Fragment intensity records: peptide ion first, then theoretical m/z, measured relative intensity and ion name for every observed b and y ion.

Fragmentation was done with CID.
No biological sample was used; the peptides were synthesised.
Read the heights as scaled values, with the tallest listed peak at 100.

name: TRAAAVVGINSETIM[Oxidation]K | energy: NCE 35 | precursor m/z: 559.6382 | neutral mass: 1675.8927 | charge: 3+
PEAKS
420.259 ... 100.0 b9++ | 765.901 ... 77.7 b15++ | 838.398 ... 76.1 y7 | 726.426 ... 75.4 b8 | 839.510 ... 62.4 b9 | 477.280 ... 60.6 b10++ | 520.796 ... 48.9 b11++ | 669.404 ... 45.7 b7 |
724.355 ... 44.0 y6 | 508.280 ... 42.0 y4 | 570.336 ... 41.9 b6 | 637.323 ... 39.0 y5 | 585.317 ... 36.5 b12++ | 692.383 ... 33.1 b14++ | 363.716 ... 26.0 b8++ | 504.755 ... 25.5 y9++ |
294.148 ... 22.3 y2 | 407.232 ... 20.9 y3 | 635.841 ... 20.6 b13++ | 471.267 ... 17.1 b5 | 335.206 ... 15.5 b7++ | 554.289 ... 13.4 y10++ | 476.244 ... 11.7 y8++ | 1008.503 ... 11.1 y9 |
710.379 ... 7.0 y14++ | 362.681 ... 5.3 y6++ | 951.482 ... 4.8 y8 | 674.861 ... 3.6 y13++ | 953.553 ... 3.2 b10 | 258.156 ... 2.9 b2 | 639.342 ... 2.9 y12++ | 400.230 ... 2.8 b4 |
329.193 ... 2.3 b3 | 1107.571 ... 1.2 y10 | 204.120 ... 1.0 y3++ | 200.619 ... 0.5 b4++ | 319.165 ... 0.3 y5++ | 1270.675 ... 0.3 b13 | 254.644 ... 0.2 y4++ | 1169.627 ... 0.2 b12 |
165.100 ... 0.2 b3++
END

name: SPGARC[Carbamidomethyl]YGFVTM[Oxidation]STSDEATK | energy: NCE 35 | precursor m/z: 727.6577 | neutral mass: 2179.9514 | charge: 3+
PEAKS
715.813 ... 100.0 b13++ | 838.379 ... 89.6 y8 | 548.256 ... 82.6 b10++ | 543.735 ... 76.4 y10++ | 598.779 ... 68.8 b11++ | 1086.462 ... 64.6 y10 | 1095.504 ... 59.4 b10 | 498.721 ... 56.2 b9++ |
672.297 ... 56.2 b12++ | 985.414 ... 49.0 y9 | 650.299 ... 46.3 y6 | 996.436 ... 44.2 b9 | 751.347 ... 36.4 y7 | 563.267 ... 24.7 y5 | 593.269 ... 23.4 y11++ | 792.346 ... 22.4 b7 |
695.314 ... 21.6 y13++ | 849.367 ... 20.7 b8 | 967.406 ... 18.1 b18++ | 493.211 ... 16.3 y9++ | 970.430 ... 13.7 y17++ | 766.337 ... 13.6 b14++ | 809.853 ... 13.6 b15++ | 448.240 ... 12.8 y4 |
425.187 ... 12.3 b8++ | 1185.530 ... 12.0 y11 | 867.367 ... 11.5 b16++ | 1196.552 ... 10.6 b11 | 998.941 ... 10.0 y18++ | 319.198 ... 8.2 y3 | 666.803 ... 7.9 y12++ | 469.252 ... 6.0 b5 |
242.114 ... 5.6 b3 | 629.282 ... 5.3 b6 | 248.160 ... 4.2 y2 | 282.137 ... 3.8 y5++ | 776.845 ... 3.1 y14++ | 313.151 ... 3.0 b4 | 315.145 ... 2.9 b6++ | 1047.467 ... 2.3 y19++ |
856.861 ... 2.3 y15++ | 376.177 ... 2.0 y7++ | 235.130 ... 1.8 b5++ | 1343.587 ... 0.5 b12
END

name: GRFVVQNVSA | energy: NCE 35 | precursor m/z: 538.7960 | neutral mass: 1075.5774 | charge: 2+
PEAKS
450.756 ... 100.0 b8++ | 494.272 ... 99.0 b9++ | 900.505 ... 74.3 b8 | 559.335 ... 23.2 b5 | 687.394 ... 20.2 b6 | 177.087 ... 20.0 y2 | 801.437 ... 14.0 b7 | 518.257 ... 12.5 y5 |
460.267 ... 11.0 b4 | 617.325 ... 7.4 y6 | 390.198 ... 5.1 y4 | 214.130 ... 5.1 b2 | 276.155 ... 2.2 y3 | 863.462 ... 1.5 y8 | 361.198 ... 0.7 b3 | 987.537 ... 0.5 b9 |
716.394 ... 0.5 y7 | 510.285 ... 0.4 y9++ | 344.200 ... 0.4 b6++ | 280.171 ... 0.1 b5++
END

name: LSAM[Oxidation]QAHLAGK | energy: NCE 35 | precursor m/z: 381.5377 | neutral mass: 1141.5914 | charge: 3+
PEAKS
471.745 ... 100.0 y9++ | 515.261 ... 80.1 y10++ | 201.123 ... 11.3 b2 | 436.226 ... 8.0 y8++ | 388.255 ... 1.9 y4 | 275.171 ... 1.6 y3 | 525.314 ... 1.4 y5 | 724.410 ... 1.1 y7 |
498.750 ... 1.0 b10++ | 138.089 ... 0.8 y3++ | 204.134 ... 0.7 y2 | 596.352 ... 0.7 y6 | 263.161 ... 0.6 y5++ | 755.350 ... 0.6 b7 | 547.254 ... 0.6 b5 | 298.679 ... 0.5 y6++ |
434.721 ... 0.5 b8++ | 419.196 ... 0.4 b4 | 147.113 ... 0.4 y1 | 470.239 ... 0.4 b9++ | 272.160 ... 0.4 b3 | 194.631 ... 0.2 y4++ | 378.179 ... 0.1 b7++ | 618.292 ... 0.1 b6 |
871.445 ... 0.1 y8
END

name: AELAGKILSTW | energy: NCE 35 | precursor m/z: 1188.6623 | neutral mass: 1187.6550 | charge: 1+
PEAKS
683.409 ... 100.0 b7 | 984.572 ... 95.6 b10 | 796.493 ... 81.0 b8 | 883.525 ... 40.0 b9 | 570.325 ... 36.9 b6 | 804.461 ... 17.6 y7 | 988.583 ... 15.4 y9 | 875.499 ... 9.5 y8 |
442.230 ... 9.4 b5 | 747.440 ... 6.6 y6 | 385.208 ... 5.9 b4 | 619.345 ... 1.8 y5 | 1117.625 ... 1.1 y10 | 393.177 ... 0.5 y3 | 506.261 ... 0.3 y4
END

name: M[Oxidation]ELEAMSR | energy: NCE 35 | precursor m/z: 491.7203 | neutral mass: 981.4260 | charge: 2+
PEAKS
706.355 ... 100.0 y6 | 464.229 ... 62.1 y4 | 593.271 ... 61.2 y5 | 390.169 ... 48.1 b3 | 277.085 ... 44.1 b2 | 519.212 ... 26.6 b4 | 262.151 ... 22.2 y2 | 721.290 ... 21.9 b6 |
393.191 ... 16.2 y3 | 835.398 ... 14.9 y7 | 175.119 ... 13.2 y1 | 590.249 ... 9.1 b5 | 353.681 ... 7.7 y6++ | 418.203 ... 5.0 y7++ | 808.322 ... 4.4 b7 | 297.139 ... 1.1 y5++
END

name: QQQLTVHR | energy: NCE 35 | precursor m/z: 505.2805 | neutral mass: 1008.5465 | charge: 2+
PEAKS
441.251 ... 100.0 y7++ | 498.267 ... 73.8 b4 | 418.225 ... 70.8 b7++ | 411.246 ... 56.6 y3 | 312.178 ... 54.8 y2 | 599.315 ... 54.6 b5 | 175.119 ... 54.0 y1 | 753.437 ... 52.0 y6 |
835.442 ... 47.0 b7 | 625.378 ... 34.6 y5 | 881.495 ... 31.8 y7 | 257.124 ... 31.5 b2 | 385.183 ... 26.1 b3 | 313.193 ... 26.1 y5++ | 512.294 ... 19.1 y4 | 377.222 ... 17.8 y6++ |
698.383 ... 14.7 b6
END

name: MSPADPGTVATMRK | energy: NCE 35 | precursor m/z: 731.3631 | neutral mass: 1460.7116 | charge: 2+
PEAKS
960.530 ... 100.0 y9 | 622.327 ... 62.2 y12++ | 502.197 ... 20.4 b5 | 480.768 ... 15.4 y9++ | 658.310 ... 5.1 b13++ | 665.843 ... 4.4 y13++ | 1075.556 ... 4.4 y10 | 606.339 ... 4.2 y5 |
705.408 ... 4.0 y6 | 538.282 ... 3.4 y10++ | 1243.646 ... 2.9 y12 | 535.302 ... 2.5 y4 | 656.271 ... 1.9 b7 | 1315.613 ... 1.7 b13 | 856.387 ... 1.4 b9 | 863.477 ... 1.4 y8 |
387.170 ... 1.3 b4 | 1146.594 ... 1.3 y11 | 927.424 ... 1.0 b10 | 806.455 ... 1.0 y7 | 434.254 ... 0.9 y3 | 599.249 ... 0.9 b6 | 757.319 ... 0.9 b8 | 1028.472 ... 0.6 b11 |
303.214 ... 0.6 y2 | 1159.512 ... 0.5 b12 | 316.133 ... 0.4 b3 | 1330.678 ... 0.4 y13 | 432.242 ... 0.4 y8++ | 219.080 ... 0.2 b2
END